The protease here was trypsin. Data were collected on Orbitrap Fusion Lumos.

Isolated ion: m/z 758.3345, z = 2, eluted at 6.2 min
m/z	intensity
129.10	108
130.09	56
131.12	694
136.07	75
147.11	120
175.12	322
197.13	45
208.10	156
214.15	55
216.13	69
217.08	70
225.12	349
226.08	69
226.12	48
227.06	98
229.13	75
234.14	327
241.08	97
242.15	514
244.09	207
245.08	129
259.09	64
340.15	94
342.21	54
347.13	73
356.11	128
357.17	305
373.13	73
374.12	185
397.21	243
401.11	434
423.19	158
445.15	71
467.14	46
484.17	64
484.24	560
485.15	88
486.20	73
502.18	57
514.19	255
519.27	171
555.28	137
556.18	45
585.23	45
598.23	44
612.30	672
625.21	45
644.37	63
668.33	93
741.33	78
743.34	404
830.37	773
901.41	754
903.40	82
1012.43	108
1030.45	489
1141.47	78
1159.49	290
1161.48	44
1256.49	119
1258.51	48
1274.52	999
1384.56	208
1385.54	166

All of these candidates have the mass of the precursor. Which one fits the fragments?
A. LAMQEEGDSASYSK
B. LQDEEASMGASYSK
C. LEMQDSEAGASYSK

Answer: B
Looking at matched b and y ions, we get 5 for A, 14 for B and 6 for C.

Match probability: 0.99
Peak labels:
y1-H2O+	129.10
y1-NH3+	130.09
Y immonium	136.07
y1+	147.11
a2+	214.15
y2-H2O+	216.13
internal DE-CO	217.08
b2-NH3+	225.12
internal DE-H2O	227.06
y2+	234.14
internal EE-H2O	241.08
b2+	242.15
internal QD	244.09
internal DE	245.08
internal EE	259.09
b3-NH3+	340.15
internal DEE-H2O	356.11
b3+	357.17
internal DEE	374.12
y3+	397.21
internal DEEA	445.15
y4+	484.24
internal QDEE	502.18
y5+	555.28
b5-NH3+	598.23
y6+	612.30
y7+	743.34
y8+	830.37
y9+	901.41
y10-H2O+	1012.43
y10+	1030.45
y11+	1159.49
y12+	1274.52
y13-H2O+	1384.56